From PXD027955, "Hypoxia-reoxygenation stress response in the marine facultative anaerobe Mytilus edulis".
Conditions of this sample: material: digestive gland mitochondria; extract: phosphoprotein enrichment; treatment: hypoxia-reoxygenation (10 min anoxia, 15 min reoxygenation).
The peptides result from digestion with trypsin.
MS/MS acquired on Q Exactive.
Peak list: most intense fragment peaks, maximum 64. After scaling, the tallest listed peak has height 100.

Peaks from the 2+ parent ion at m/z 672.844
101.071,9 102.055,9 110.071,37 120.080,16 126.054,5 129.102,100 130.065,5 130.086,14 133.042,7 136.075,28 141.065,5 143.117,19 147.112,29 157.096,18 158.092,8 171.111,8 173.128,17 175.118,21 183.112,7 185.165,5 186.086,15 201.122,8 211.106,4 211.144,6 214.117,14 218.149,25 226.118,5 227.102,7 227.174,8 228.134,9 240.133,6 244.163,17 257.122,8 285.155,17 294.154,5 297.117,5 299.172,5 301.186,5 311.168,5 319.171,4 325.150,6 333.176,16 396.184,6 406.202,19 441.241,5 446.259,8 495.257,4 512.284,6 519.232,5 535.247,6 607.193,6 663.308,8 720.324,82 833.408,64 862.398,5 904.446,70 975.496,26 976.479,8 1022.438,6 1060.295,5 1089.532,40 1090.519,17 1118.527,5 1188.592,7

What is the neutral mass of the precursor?
1343.673 Da, calculated as (m/z − 1.00728) × 2.

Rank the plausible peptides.
GVVNAALGQESGSR
Confidence: 0.99

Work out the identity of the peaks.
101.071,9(Q immonium) 102.055,9(E immonium) 110.071,37(unassigned) 120.080,16(unassigned) 126.054,5(unassigned) 129.102,100(a2) 130.065,5(unassigned) 130.086,14(unassigned) 133.042,7(unassigned) 136.075,28(unassigned) 141.065,5(unassigned) 143.117,19(int. LG-CO) 147.112,29(unassigned) 157.096,18(b2) 158.092,8(y1-NH3) 171.111,8(int. LG) 173.128,17(unassigned) 175.118,21(y1) 183.112,7(unassigned) 185.165,5(unassigned) 186.086,15(int. NA) 201.122,8(unassigned) 211.106,4(unassigned) 211.144,6(unassigned) 214.117,14(int. VN) 218.149,25(unassigned) 226.118,5(unassigned) 227.102,7(unassigned) 227.174,8(unassigned) 228.134,9(unassigned) 240.133,6(unassigned) 244.163,17(unassigned) 257.122,8(int. NAA) 285.155,17(int. VNA) 294.154,5(unassigned) 297.117,5(unassigned) 299.172,5(int. LGQ) 301.186,5(unassigned) 311.168,5(unassigned) 319.171,4(y3) 325.150,6(unassigned) 333.176,16(unassigned) 396.184,6(unassigned) 406.202,19(y4) 441.241,5(b5) 446.259,8(unassigned) 495.257,4(b6-NH3) 512.284,6(b6) 519.232,5(unassigned) 535.247,6(y5) 607.193,6(unassigned) 663.308,8(y6) 720.324,82(y7) 833.408,64(y8) 862.398,5(unassigned) 904.446,70(y9) 975.496,26(unassigned) 976.479,8(unassigned) 1022.438,6(unassigned) 1060.295,5(unassigned) 1089.532,40(y11) 1090.519,17(unassigned) 1118.527,5(unassigned) 1188.592,7(y12)

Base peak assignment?
At m/z 129.102: a2, corresponding to the first 2 residues (GV), charge 1+, minus CO.